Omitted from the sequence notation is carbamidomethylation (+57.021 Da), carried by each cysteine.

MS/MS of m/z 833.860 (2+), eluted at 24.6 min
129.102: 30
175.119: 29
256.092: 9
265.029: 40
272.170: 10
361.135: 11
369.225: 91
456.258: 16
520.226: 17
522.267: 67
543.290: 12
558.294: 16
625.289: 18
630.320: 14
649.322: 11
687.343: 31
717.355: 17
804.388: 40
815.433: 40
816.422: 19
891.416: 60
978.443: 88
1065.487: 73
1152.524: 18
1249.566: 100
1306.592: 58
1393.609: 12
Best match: ASDSGPSSSSSSSSSPPR, 99%
Molecular formula: C63H103N21O32
Calculated monoisotopic mass: 1665.7078 Da
Matched intensity: 71%
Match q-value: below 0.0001
Measured neutral mass: 1665.705 Da
Order not fixed by the main ion series: A1-D3
Ion assignments:
129.102: 30 = n/a
175.119: 29 = y1
256.092: 9 = b3-18
265.029: 40 = n/a
272.170: 10 = y2
361.135: 11 = b4
369.225: 91 = y3
456.258: 16 = y4
520.226: 17 = n/a
522.267: 67 = n/a
543.290: 12 = y5
558.294: 16 = n/a
625.289: 18 = y13(2+)
630.320: 14 = y6
649.322: 11 = n/a
687.343: 31 = n/a
717.355: 17 = y7
804.388: 40 = y8
815.433: 40 = n/a
816.422: 19 = n/a
891.416: 60 = y9
978.443: 88 = y10
1065.487: 73 = y11
1152.524: 18 = y12
1249.566: 100 = y13
1306.592: 58 = y14
1393.609: 12 = y15

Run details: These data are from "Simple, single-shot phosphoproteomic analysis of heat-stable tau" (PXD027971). Species in the dataset: Macaca mulatta and Rattus norvegicus. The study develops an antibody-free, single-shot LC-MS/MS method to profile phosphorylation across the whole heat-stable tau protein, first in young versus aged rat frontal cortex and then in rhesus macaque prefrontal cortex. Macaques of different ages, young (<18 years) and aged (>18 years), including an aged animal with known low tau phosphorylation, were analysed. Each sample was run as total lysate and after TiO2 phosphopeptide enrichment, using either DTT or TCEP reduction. Experimental condition: material: dorsolateral prefrontal cortex; time: 19.5 years of age; age group: aged, low tau phosphorylation; extract: heat-stable fraction, total lysate (unenriched). Peptides were produced with trypsin as the protease. Mass spectrometer used: Q Exactive.